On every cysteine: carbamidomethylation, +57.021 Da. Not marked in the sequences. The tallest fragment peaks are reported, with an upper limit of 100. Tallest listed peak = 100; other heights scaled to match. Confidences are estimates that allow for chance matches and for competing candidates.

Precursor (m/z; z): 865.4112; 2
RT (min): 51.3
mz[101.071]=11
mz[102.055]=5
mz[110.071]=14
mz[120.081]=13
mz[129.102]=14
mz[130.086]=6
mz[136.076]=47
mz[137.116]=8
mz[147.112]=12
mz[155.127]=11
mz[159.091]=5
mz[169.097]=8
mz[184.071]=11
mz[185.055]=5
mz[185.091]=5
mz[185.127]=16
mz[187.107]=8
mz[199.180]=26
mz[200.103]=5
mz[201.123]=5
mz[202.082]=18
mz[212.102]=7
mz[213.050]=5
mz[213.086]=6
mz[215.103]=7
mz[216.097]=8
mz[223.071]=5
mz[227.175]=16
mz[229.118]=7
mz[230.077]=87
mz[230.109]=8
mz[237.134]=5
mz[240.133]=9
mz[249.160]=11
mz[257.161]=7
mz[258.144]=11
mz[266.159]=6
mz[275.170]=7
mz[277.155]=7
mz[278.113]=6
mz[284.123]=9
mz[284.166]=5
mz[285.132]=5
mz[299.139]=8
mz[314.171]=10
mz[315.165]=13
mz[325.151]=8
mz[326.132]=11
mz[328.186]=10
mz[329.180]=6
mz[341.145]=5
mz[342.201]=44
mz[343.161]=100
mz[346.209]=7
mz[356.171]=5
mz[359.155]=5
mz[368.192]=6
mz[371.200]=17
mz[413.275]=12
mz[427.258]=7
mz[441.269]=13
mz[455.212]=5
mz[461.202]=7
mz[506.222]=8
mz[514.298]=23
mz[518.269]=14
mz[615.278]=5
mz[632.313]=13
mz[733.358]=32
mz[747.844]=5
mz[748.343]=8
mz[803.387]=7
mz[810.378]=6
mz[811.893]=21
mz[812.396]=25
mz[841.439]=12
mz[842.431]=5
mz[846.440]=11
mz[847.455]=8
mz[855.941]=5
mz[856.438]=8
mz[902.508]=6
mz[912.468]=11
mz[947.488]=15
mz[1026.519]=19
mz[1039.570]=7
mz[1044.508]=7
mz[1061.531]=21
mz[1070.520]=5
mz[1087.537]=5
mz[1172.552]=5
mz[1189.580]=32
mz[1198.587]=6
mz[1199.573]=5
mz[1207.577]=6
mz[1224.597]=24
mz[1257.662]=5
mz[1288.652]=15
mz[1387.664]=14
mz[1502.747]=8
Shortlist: {"NDLYYNTITNFSEK(+8)": "99%"}
Modifications: a heavy SILAC label on K14
Molecular formula: C71[13C]6H112N16[15N]2O27
Calculated mass: 1728.8086 Da
Precursor error: -0.5 ppm
Explained intensity: 47%
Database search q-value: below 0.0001
Source protein: Helicase-like transcription factor (HLTF, Q14527)
Residues: 268-281
Protein's organism: Homo sapiens
Order not fixed by the main ion series: N1-D2
Ion assignments: y(1) +K(+8) = 155.127 | y(2) +E = 284.166 | y(3) +S = 371.200 | y(4) +F = 518.269 | y(5) +N = 632.313 | y(6) +T = 733.358 | y(7) +I = 846.440 | y(8) +T = 947.488 | y(9) +N = 1061.531 | y(10) +Y = 1224.597 | y(11) +Y = 1387.664 | b(2) +ND = 230.077 | b(3) +L = 343.161 | b(4) +Y = 506.222 | y(1)-H2O = 137.116 | y(2)-H2O = 266.159 | y(5)-NH3 = 615.278 | y(9)-NH3 = 1044.508 | y(10)-NH3 = 1207.577 | b(2)-NH3 = 213.050 | b(3)-H2O = 325.151 | b(3)-NH3 = 326.132 | a(2) = 202.082 | a(3) = 315.165 | internal DL-CO = 201.123 | internal NT = 216.097 | internal DL = 229.118 | internal LY-CO = 249.160 | internal LY = 277.155 | internal YN = 278.113 | internal NTI = 329.180 | imm(E) = 102.055 | imm(F) = 120.081 | imm(Y) = 136.076

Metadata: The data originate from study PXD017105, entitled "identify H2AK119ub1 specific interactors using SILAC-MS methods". The sample was prepared from Homo sapiens. The sample: strain: HEK293T; material: nuclear extract pull-down; extract: mononucleosome pull-down, in-gel digest; bait: H2AK119ub1 mononucleosome and unmodified H2A mononucleosome mixed. The peptides result from digestion with trypsin. Mass spectrometer: Q Exactive. Fragmentation method: HCD.